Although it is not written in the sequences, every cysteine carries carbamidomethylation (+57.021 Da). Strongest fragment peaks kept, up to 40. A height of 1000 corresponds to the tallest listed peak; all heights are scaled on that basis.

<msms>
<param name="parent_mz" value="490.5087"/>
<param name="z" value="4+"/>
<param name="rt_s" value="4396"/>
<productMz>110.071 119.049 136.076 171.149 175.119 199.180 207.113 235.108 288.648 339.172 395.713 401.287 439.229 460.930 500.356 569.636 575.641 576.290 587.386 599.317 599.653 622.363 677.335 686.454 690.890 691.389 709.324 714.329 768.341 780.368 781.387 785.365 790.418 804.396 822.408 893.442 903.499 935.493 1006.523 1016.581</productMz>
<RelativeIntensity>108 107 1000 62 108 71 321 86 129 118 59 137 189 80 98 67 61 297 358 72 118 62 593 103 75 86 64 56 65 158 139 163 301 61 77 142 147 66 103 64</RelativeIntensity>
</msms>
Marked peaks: [(110.071, "imm H"), (136.076, "imm Y"), (175.119, "y1"), (207.113, "a2"), (235.108, "b2"), (288.648, "y4++"), (339.172, "y5++"), (395.713, "y6++"), (439.229, "y3"), (460.930, "y12+++"), (575.641, "y15+++"), (576.290, "y4"), (599.317, "y16+++"), (599.653, "y16+++ isotope"), (622.363, "y11++"), (677.335, "y5"), (690.890, "y12++"), (691.389, "y12++ isotope"), (790.418, "y6"), (903.499, "y7"), (1016.581, "y8")]
Sequence: YAESQHGGILLITHYTR
Reliability: secure
Mods: none; Formula: C88H135N25O26; Backbone bonds with an ion: 11 of 16; Protein match: Probable conserved ATP-binding protein ABC transporter (Rv1463, O53154); Residues: 196-212; Precursor neutral mass: 1958.006 Da

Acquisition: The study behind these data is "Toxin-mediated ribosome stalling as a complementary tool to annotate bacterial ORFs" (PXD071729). The analysed material came from Mycobacterium tuberculosis H37Rv. Proteins were subjected to digestion with trypsin. The data come from Orbitrap Eclipse.